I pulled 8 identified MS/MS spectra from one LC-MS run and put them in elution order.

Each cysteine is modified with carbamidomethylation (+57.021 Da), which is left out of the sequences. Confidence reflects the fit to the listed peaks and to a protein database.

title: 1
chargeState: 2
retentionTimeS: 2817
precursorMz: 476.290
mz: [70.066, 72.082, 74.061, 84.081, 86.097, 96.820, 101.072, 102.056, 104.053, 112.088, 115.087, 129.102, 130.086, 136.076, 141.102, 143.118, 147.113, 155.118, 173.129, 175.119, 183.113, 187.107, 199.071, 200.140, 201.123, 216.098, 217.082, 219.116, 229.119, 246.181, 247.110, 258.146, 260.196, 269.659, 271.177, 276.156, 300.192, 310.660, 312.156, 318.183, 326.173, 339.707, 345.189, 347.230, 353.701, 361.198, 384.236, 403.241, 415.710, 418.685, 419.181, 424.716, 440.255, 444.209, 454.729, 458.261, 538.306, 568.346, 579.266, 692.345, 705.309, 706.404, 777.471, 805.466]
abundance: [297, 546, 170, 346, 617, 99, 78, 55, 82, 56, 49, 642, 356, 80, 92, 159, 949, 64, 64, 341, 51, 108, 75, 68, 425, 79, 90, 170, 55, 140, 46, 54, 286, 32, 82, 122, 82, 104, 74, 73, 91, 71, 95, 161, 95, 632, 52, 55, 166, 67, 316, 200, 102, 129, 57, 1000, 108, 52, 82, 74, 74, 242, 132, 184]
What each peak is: y1 +K = 147.113 | y2 +V = 246.181 | y6 = 568.346 | b3 +LRN = 384.236 | b5 +PG = 538.306 | b5²⁺ = 269.659 | b6²⁺ +P = 318.183 | b7 +A = 706.404 | b7²⁺ = 353.701 | b8 +V = 805.466 | b8²⁺ = 403.241 | y1-H2O = 129.102 | y1-NH3 = 130.086 | y3-NH3 = 300.192 | b7-NH3²⁺ = 345.189 | a8 = 777.471 | imm(P) = 70.066 | imm(V) = 72.082 | imm(K-NH3) = 84.081 | imm(L/I) = 86.097 | imm(R-NH3) = 112.088
Assignment: LRNPGPAVK (very strong)
Share of listed intensity explained: 44%
Backbone bonds with an ion: 5 of 8
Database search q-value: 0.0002

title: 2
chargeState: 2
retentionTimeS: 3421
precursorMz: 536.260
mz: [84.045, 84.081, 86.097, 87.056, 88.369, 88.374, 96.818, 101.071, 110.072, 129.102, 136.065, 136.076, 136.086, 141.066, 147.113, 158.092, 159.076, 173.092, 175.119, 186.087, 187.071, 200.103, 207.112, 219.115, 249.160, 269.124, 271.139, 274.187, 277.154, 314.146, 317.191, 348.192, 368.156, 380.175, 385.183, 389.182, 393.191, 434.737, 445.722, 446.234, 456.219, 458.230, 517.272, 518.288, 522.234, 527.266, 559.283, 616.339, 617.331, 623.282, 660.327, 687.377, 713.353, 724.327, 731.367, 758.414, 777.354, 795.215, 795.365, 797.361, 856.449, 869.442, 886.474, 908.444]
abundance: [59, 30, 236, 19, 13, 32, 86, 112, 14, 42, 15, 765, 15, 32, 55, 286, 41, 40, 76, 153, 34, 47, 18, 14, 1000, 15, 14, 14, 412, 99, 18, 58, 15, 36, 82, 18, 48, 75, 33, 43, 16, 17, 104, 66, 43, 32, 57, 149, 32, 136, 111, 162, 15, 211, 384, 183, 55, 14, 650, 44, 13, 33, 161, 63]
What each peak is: y1 +R = 175.119 | y3 +AM(+15.99) = 393.191 | y4 +E = 522.234 | y5 +T = 623.282 | y6 +T = 724.327 | y7 +A = 795.365 | y8 +L = 908.444 | b2 +YL = 277.154 | b3 +A = 348.192 | y1-NH3 = 158.092 | y5-CH4SO = 559.283 | y6-CH4SO = 660.327 | y7-CH4SO = 731.367 | y7-H2O = 777.354 | y7-H2O²⁺ = 389.182 | y8-H2O²⁺ = 445.722 | a2 = 249.160 | AT internal = 173.092 | imm(E-H2O) = 84.045 | imm(L/I) = 86.097 | imm(Y) = 136.076
Assignment: YLATTEAM(+15.99)R (very strong)
Share of listed intensity explained: 68%
Backbone bonds with an ion: 7 of 8
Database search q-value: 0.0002

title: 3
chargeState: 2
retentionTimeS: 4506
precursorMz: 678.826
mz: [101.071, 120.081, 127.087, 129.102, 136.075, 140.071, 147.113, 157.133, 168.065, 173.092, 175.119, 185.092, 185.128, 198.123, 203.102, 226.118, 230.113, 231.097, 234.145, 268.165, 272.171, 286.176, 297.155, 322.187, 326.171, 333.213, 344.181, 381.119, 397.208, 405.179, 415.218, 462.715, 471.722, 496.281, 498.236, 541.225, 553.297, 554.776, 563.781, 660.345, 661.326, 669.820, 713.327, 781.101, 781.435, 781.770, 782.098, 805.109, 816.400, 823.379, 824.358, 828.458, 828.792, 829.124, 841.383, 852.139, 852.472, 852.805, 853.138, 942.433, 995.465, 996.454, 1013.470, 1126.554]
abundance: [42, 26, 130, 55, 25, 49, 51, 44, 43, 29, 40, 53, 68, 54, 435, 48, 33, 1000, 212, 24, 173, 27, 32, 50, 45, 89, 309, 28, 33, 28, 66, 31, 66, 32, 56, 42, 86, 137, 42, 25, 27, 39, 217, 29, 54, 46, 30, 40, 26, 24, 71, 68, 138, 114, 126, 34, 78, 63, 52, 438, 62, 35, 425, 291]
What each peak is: y1 +K = 147.113 | y2 +S = 234.145 | y3 +V = 333.213 | y4 +Y = 496.281 | y5 +G = 553.297 | y6 +C = 713.327 | y7 +Q = 841.383 | y8 +T = 942.433 | y8²⁺ = 471.722 | y9 +A = 1013.470 | y10 +L = 1126.554 | y10²⁺ = 563.781 | b2 +TE = 231.097 | b3 +L = 344.181 | b4 +A = 415.218 | y1-H2O = 129.102 | y7-H2O = 823.379 | y7-NH3 = 824.358 | y8-H2O²⁺ = 462.715 | y9-H2O = 995.465 | y9-H2O²⁺ = 498.236 | y10-H2O²⁺ = 554.776 | b3-H2O = 326.171 | b4-H2O = 397.208 | a2 = 203.102 | p-H2O²⁺ = 669.820 | LA-CO internal = 157.133 | AT internal = 173.092 | LA internal = 185.128 | TQ internal = 230.113 | LAT-H2O internal = 268.165 | LAT internal = 286.176 | CGY internal = 381.119 | imm(Q) = 101.071 | imm(Y) = 136.075
Assignment: TELATQCGYVSK (very strong)
Share of listed intensity explained: 74%
Backbone bonds with an ion: 10 of 11
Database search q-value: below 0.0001

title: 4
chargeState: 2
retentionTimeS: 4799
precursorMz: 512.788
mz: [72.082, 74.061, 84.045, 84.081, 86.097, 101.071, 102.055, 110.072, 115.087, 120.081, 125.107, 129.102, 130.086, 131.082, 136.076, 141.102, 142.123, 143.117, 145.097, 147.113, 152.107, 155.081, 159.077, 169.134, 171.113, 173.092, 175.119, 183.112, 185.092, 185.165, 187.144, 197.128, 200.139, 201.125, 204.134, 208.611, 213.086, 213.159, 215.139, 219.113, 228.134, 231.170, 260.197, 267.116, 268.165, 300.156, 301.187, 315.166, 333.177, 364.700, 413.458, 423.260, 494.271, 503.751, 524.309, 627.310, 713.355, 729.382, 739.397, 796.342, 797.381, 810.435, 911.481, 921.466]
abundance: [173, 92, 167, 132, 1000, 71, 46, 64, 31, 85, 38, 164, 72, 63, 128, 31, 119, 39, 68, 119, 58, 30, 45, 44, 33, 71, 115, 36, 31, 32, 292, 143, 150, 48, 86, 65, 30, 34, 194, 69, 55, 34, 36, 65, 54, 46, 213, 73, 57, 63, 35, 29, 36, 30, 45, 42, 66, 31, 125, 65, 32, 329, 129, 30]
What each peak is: y1 +K = 147.113 | y2 +L = 260.197 | y3 +Y = 423.260 | y4 +T = 524.309 | y6 +SQ = 739.397 | y7 +A = 810.435 | y8 +T = 911.481 | b2 +LT = 215.139 | y1-H2O = 129.102 | y1-NH3 = 130.086 | b2-H2O = 197.128 | b3-H2O = 268.165 | a2 = 187.144 | AS-CO internal = 131.082 | TA-CO internal = 145.097 | TA-H2O internal = 155.081 | AS internal = 159.077 | TA internal = 173.092 | imm(T) = 74.061 | imm(Q-NH3) = 84.045 | imm(K-NH3) = 84.081 | imm(L/I) = 86.097 | imm(Q) = 101.071 | imm(Y) = 136.076
Assignment: LTASQTYLK (very strong)
Share of listed intensity explained: 60%
Backbone bonds with an ion: 7 of 8
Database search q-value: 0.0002

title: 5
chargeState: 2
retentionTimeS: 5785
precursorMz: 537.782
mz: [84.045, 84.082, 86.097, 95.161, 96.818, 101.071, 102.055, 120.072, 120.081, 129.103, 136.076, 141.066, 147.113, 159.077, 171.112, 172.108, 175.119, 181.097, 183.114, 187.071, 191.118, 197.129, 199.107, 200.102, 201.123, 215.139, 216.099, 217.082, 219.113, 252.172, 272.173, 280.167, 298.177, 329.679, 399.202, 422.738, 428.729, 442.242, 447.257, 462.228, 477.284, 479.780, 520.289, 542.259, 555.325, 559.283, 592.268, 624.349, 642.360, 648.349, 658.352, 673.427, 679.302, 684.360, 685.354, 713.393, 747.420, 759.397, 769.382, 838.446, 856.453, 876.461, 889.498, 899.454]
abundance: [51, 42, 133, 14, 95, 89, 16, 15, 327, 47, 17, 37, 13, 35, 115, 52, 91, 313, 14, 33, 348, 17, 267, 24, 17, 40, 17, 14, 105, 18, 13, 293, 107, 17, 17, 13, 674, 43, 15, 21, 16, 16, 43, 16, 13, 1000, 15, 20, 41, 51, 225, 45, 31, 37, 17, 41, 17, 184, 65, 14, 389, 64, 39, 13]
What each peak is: y1 +R = 175.119 | y4 +ASE = 462.228 | y5 +P = 559.283 | y6 +V = 658.352 | y6²⁺ = 329.679 | y7 +T = 759.397 | y8 +P = 856.453 | y8²⁺ = 428.729 | b2 +AF = 219.113 | y5-NH3 = 542.259 | y8-H2O = 838.446 | b4-H2O = 399.202 | a2 = 191.118 | AS-H2O internal = 141.066 | AS internal = 159.077 | PT-CO internal = 171.112 | PT-H2O internal = 181.097 | TV-H2O internal = 183.114 | VP internal = 197.129 | PT internal = 199.107 | TV internal = 201.123 | SE internal = 217.082 | PTV-H2O internal = 280.167 | PTV internal = 298.177 | imm(E-H2O) = 84.045 | imm(E) = 102.055 | imm(F) = 120.081
Assignment: AFPTVPASER (very strong)
Share of listed intensity explained: 78%
Backbone bonds with an ion: 6 of 9
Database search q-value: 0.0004

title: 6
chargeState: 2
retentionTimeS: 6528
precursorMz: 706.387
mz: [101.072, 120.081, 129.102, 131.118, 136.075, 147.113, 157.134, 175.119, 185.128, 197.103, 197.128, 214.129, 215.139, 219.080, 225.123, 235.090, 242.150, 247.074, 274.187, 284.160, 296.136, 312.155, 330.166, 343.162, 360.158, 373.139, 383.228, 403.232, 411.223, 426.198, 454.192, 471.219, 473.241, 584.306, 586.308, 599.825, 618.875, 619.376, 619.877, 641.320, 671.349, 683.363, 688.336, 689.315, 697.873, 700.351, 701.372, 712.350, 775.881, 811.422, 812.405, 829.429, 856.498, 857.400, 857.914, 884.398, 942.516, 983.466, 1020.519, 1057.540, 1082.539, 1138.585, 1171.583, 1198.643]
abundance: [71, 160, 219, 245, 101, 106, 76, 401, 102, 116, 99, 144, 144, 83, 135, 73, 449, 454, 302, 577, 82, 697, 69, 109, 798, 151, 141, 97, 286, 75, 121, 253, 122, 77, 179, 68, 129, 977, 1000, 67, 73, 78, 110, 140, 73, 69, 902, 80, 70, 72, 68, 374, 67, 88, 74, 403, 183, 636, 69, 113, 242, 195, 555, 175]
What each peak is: y1 +R = 175.119 | y2 +V = 274.187 | y3 +E = 403.232 | y12 = 1198.643 | y12²⁺ = 599.825 | b2 +GR = 214.129 | b12 = 1138.585 | b2-NH3 = 197.103 | p-NH3²⁺ = 697.873
Assignment: GRPGAVSALAEEVR (strong)
Share of listed intensity explained: 11%
Backbone bonds with an ion: 4 of 13
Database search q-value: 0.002

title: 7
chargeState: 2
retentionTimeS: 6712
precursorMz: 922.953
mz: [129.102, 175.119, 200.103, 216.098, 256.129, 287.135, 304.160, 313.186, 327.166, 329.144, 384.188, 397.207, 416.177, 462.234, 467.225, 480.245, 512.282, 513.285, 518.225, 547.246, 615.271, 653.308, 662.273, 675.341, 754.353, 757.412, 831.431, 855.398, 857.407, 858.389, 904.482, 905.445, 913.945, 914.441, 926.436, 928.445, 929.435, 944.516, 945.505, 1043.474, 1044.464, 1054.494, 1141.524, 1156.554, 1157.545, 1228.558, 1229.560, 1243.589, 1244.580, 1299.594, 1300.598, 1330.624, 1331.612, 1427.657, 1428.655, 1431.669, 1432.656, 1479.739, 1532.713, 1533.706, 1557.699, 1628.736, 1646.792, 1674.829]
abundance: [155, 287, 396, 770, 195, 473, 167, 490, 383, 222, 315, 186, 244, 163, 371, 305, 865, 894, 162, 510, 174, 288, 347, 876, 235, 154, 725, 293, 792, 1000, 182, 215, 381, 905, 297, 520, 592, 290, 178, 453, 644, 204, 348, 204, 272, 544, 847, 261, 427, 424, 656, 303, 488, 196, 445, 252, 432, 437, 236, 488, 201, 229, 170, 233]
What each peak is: y1 +R = 175.119 | y5 = 547.246 | y8 +PVN = 857.407 | y9 +A = 928.445 | y10 +D = 1043.474 | y11 +L = 1156.554 | y12 +S = 1243.589 | y13 +S = 1330.624 | y14 +T = 1431.669 | y15 +T = 1532.713 | b2 +QA = 200.103 | b3 +L = 313.186 | b4-NH3 = 397.207 | p-H2O²⁺ = 913.945 | p-NH3²⁺ = 914.441
Assignment: QALTTSSLDAPVNGEEGR (very strong)
Share of listed intensity explained: 24%
Backbone bonds with an ion: 11 of 17
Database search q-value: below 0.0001
Probably co-isolated: SQAEQASSQATTWYER [z=2] - b2 = 216.098 | b3 = 287.135 | y2 = 304.160 | b4 = 416.177 | y3 = 467.225 | b6 = 615.271 | y5 = 754.353 | y6 = 855.398 | y7 = 926.436 | y8 = 1054.494 | y9 = 1141.524 | y10 = 1228.558 | y11 = 1299.594 | y12 = 1427.657

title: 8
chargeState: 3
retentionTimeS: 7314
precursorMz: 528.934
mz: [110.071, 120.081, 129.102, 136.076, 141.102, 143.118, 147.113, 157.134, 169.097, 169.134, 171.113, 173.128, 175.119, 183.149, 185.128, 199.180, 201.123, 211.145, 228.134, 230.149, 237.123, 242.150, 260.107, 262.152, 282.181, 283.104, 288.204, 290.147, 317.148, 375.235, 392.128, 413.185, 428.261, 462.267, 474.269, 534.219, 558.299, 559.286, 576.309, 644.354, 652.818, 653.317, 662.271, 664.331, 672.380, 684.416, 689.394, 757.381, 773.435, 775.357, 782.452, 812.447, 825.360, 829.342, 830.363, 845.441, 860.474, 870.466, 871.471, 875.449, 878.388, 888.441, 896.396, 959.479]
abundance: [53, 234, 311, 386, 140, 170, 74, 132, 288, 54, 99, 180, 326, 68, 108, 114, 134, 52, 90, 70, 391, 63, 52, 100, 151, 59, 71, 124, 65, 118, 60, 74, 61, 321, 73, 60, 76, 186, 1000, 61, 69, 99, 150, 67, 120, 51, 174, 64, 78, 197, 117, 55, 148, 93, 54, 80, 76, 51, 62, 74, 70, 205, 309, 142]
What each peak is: y1 +R = 175.119 | y2 +S = 262.152 | y3 +L = 375.235 | y4 +S = 462.267 | y5 +N = 576.309 | y6 +I = 689.394 | y8 +DA = 875.449 | b2 +TK = 230.149 | b7 = 825.360 | b7²⁺ = 413.185 | b8 +A = 896.396 | y5-H2O = 558.299 | y5-NH3 = 559.286 | b8-H2O = 878.388 | b12-H2O²⁺ = 653.317 | AI-CO internal = 157.134 | SL-CO internal = 173.128 | AI internal = 185.128 | SL internal = 201.123 | IN internal = 228.134 | imm(Y) = 136.076
Assignment: TKTSYEDAINSLSR (very strong)
Share of listed intensity explained: 47%
Backbone bonds with an ion: 9 of 13
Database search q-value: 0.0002

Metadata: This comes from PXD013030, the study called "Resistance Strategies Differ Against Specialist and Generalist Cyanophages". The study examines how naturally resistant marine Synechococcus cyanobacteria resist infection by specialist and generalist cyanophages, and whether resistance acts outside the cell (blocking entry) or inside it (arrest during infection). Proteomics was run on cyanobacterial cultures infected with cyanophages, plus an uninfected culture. Recorded for this sample: organism: Synechococcus; treatment: uninfected. Digestion was done with trypsin. Setup: Q Exactive, HCD.